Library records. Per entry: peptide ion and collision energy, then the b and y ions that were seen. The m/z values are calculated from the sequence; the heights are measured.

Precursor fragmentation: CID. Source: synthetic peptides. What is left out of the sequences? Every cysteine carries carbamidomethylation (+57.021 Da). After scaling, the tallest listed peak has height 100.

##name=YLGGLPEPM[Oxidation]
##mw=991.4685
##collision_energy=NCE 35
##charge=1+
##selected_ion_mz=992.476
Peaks
391.198; I=3 = b4
489.201; I=100 = y4
504.282; I=15 = b5
601.334; I=3 = b6
602.285; I=5 = y5
659.307; I=2 = y6
716.328; I=11 = y7
730.377; I=62 = b7
827.430; I=3 = b8

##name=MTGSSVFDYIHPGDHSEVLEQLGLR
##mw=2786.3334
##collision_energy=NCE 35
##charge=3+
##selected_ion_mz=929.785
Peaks
345.224; I=2 = y3
377.149; I=1 = b4
458.309; I=2 = y4
528.806; I=1 = y9++
563.249; I=3 = b6
586.367; I=7 = y5
640.852; I=8 = y11++
698.365; I=2 = y12++
710.318; I=3 = b7
715.410; I=5 = y6
726.876; I=1 = y13++
754.330; I=1 = b14++
775.402; I=56 = y14++
822.859; I=3 = b15++
825.345; I=7 = b8
828.494; I=9 = y7
843.932; I=40 = y15++
866.375; I=7 = b16++
900.474; I=15 = y16++
980.431; I=8 = b18++
982.005; I=17 = y17++
988.408; I=1 = b9
1036.973; I=3 = b19++
1039.519; I=32 = y18++
1056.605; I=3 = y9
1101.492; I=6 = b10
1113.053; I=100 = y19++
1143.637; I=4 = y10
1162.587; I=28 = y20++
1165.523; I=3 = b21++
1206.103; I=30 = y21++
1222.065; I=2 = b22++
1238.551; I=14 = b11
1249.619; I=9 = y22++
1250.576; I=8 = b23++
1278.130; I=42 = y23++
1280.696; I=10 = y11
1307.118; I=2 = b24++
1452.744; I=2 = y13
1507.652; I=3 = b14
1549.797; I=7 = y14

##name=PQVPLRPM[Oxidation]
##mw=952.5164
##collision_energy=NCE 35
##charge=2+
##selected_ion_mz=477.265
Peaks
166.053; I=2 = y1
226.119; I=51 = b2
263.106; I=4 = y2
315.176; I=2 = y5++
325.187; I=49 = b3
394.742; I=2 = b7++
419.207; I=2 = y3
428.739; I=2 = y7++
532.291; I=2 = y4
629.344; I=100 = y5
691.425; I=4 = b6
728.412; I=37 = y6
788.478; I=2 = b7
856.471; I=1 = y7

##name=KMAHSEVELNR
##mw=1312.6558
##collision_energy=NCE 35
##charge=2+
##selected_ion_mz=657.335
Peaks
260.143; I=3 = b2
278.139; I=2 = b5++
289.162; I=3 = y2
331.180; I=5 = b3
402.246; I=20 = y3
423.719; I=2 = y7++
468.239; I=25 = b4
492.249; I=41 = y8++
513.258; I=2 = b9++
527.767; I=36 = y9++
531.289; I=16 = y4
555.271; I=6 = b5
570.279; I=2 = b10++
593.288; I=75 = y10++
630.357; I=31 = y5
684.313; I=7 = b6
759.400; I=30 = y6
783.382; I=7 = b7
846.432; I=100 = y7
912.424; I=16 = b8
983.490; I=46 = y8
1025.508; I=4 = b9
1054.528; I=39 = y9
1139.551; I=6 = b10
1185.568; I=14 = y10

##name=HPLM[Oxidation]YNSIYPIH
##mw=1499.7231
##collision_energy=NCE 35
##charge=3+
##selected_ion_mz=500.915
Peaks
156.077; I=3 = y1
235.119; I=9 = b2
265.142; I=8 = y4++
321.684; I=6 = y5++
329.655; I=1 = b5++
348.203; I=2 = b3
365.200; I=5 = y6++
366.214; I=17 = y3
386.676; I=14 = b6++
422.222; I=13 = y7++
430.192; I=28 = b7++
486.734; I=60 = b8++
495.238; I=64 = b4
529.277; I=100 = y4
568.266; I=11 = b9++
616.792; I=3 = b10++
633.813; I=2 = y10++
642.361; I=18 = y5
658.302; I=7 = b5
673.334; I=7 = b11++
682.339; I=2 = y11++
729.393; I=10 = y6
772.345; I=8 = b6
843.436; I=1 = y7
859.377; I=11 = b7
972.461; I=2 = b8